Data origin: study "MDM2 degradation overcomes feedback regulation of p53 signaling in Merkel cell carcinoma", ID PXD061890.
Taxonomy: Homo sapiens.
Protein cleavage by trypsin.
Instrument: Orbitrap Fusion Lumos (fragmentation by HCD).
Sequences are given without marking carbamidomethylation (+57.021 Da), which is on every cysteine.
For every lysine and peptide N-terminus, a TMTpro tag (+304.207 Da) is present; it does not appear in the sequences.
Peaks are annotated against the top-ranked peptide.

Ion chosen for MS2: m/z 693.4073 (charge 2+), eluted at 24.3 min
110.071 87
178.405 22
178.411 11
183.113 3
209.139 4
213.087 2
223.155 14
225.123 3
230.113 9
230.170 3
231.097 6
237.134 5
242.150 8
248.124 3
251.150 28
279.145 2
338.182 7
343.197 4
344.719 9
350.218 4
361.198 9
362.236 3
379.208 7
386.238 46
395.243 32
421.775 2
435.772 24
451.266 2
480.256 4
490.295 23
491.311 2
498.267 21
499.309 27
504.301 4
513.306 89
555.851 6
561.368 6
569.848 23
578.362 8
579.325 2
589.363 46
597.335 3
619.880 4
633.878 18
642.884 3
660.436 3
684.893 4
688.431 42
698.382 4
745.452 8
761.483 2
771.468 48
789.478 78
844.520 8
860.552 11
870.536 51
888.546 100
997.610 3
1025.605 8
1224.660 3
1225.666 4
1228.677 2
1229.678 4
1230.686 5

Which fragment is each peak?
y2 +QT: 248.124
y4 +HL: 498.267
y5 +V: 597.335
y6 +T: 698.382
b1 +G: 362.236
b2 +Q: 490.295
b3 +V: 589.363
b4 +V: 688.431
b5 +T: 789.478
b6 +V: 888.546
b7 +H: 1025.605
b7^2: 513.306
b8^2 +L: 569.848
b9^2 +Q: 633.878
y2-H2O: 230.113
y2-NH3: 231.097
y3-H2O: 343.197
y4-H2O: 480.256
y5-H2O: 579.325
b5-H2O: 771.468
b6-H2O: 870.536
b7-H2O^2: 504.301
a3: 561.368
a4: 660.436
a5: 761.483
a6: 860.552
a7: 997.610
precursor-NH3^2: 684.893
internal-VH-CO: 209.139
internal-HL-CO: 223.155
internal-VH: 237.134
internal-LQ: 242.150
internal-HL: 251.150
internal-TVH: 338.182
internal-VHL: 350.218
internal-HLQ: 379.208
internal-TVHL: 451.266
immonium H: 110.071

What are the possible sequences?
GQVVTVHLQT (99%)

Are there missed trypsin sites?
None were missed.

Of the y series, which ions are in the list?
y2, y4, y5 and y6.

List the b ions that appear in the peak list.
b1, b2, b3, b4, b5, b6, b7, b8 and b9.

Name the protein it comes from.
Peptidyl-prolyl cis-trans isomerase FKBP8 (FKBP8, Q14318), residues 120 to 129.